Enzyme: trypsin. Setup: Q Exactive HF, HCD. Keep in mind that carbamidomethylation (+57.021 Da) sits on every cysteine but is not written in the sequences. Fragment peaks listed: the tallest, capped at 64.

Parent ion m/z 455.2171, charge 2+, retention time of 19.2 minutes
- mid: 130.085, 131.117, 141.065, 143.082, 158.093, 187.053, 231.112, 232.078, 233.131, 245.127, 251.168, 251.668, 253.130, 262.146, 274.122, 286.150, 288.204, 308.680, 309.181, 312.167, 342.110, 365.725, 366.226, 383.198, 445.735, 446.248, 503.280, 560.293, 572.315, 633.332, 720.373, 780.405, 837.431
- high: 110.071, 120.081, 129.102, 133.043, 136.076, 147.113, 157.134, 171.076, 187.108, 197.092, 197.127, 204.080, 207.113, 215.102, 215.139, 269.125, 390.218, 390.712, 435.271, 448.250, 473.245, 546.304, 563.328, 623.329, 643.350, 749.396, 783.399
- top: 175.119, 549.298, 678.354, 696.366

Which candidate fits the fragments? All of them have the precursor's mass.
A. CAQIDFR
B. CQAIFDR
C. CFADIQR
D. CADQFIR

Select D (CADQFIR). Ion types: b and y; matched: 4 for A, 2 for B, 2 for C and 7 for D.

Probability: 99%
Peak assignments:
175.119	y1
288.204	y2
435.271	y3
563.328	y4
678.354	y5
749.396	y6
232.078	b2
158.093	y1-NH3
546.304	y4-NH3
133.043	a1
204.080	a2
120.081	immonium F